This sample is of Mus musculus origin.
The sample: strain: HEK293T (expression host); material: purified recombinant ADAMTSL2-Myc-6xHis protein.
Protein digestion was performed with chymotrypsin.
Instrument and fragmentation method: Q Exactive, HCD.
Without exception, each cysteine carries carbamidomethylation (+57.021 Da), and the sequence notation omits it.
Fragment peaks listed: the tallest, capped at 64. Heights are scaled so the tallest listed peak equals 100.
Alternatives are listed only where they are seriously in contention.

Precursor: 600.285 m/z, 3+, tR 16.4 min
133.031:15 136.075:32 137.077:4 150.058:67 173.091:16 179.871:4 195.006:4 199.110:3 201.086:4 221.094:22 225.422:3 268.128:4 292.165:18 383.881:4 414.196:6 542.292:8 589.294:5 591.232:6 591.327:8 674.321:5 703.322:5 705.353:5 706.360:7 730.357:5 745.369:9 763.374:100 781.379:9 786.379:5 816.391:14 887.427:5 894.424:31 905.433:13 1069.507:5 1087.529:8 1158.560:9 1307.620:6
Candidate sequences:
1) EAYKPSTGAMGDRLTAM (99%)
Modified residues: none; Elemental formula: C75H123N21O26S2; Theoretical neutral mass: 1797.8390 Da; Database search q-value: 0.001; Protein match: ATP-dependent RNA helicase DDX42 (Ddx42, Q810A7); Taxon: Mus musculus; Neutral mass: 1797.833 Da; Termini: one end was not made by the enzyme; Residues whose order the peaks leave open: E1-A2, Y3-P5, S6-A9, R13-T15
Fragment annotation: 136.08 [Imm-Y], 137.08 [Imm-Y iso1], 150.06 [y1+], 173.09 [a2+], 201.09 [b2+], 221.09 [y2+], 292.17 [internal-YK], 414.20 [internal-PSTGA], 589.29 [b5+], 591.33 [y5+], 706.36 [y6+], 730.36 [b14-H2O++], 745.37 [y7-H2O+], 763.37 [y7+], 816.39 [b8-H2O+], 887.43 [b9-H2O+], 894.42 [y8+], 905.43 [b9+]